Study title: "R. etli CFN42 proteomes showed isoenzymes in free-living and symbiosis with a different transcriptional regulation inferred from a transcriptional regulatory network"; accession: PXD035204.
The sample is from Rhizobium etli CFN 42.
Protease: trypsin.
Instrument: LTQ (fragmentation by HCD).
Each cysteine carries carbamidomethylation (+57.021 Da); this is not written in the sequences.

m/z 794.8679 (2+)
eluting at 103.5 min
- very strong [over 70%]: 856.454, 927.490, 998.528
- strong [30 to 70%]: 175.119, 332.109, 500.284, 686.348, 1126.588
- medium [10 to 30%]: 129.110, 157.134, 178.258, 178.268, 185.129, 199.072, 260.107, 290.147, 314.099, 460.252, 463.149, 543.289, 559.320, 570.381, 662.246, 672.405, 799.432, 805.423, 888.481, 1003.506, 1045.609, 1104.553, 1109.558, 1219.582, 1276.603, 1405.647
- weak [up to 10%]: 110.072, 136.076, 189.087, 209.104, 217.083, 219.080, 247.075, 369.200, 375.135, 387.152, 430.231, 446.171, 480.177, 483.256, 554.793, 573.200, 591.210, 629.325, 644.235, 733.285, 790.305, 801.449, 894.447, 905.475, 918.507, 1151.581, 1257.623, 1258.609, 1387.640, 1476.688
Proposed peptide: DTDMQAAGLGEPIDR (99%)
Modifications: none | Elemental formula: C64H105N19O26S | Mass error: +0.9 ppm | Intensity explained: 66% | Backbone bonds with an ion: 12 of 14 | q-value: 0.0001 | Organism: Rhizobium etli | Measured neutral mass: 1587.721 Da | Residues whose order the peaks leave open: D1-T2, P12-I13
Matched peaks: 175.119: y1, 290.147: y2, 500.284: y4, 629.325: y5, 686.348: y6, 799.432: y7, 856.454: y8, 927.490: y9, 998.528: y10, 1126.588: y11, 1257.623: y12, 217.083: b2, 332.109: b3, 463.149: b4, 591.210: b5, 662.246: b6, 733.285: b7, 790.305: b8, 483.256: y4-NH3, 1109.558: y11-NH3, 554.793: y11-H2O++, 199.072: b2-H2O, 314.099: b3-H2O, 573.200: b5-H2O, 644.235: b6-H2O, 189.087: a2, 219.080: int. DM-CO, 247.075: int. DM, 260.107: int. MQ, 375.135: int. DMQ, 446.171: int. DMQA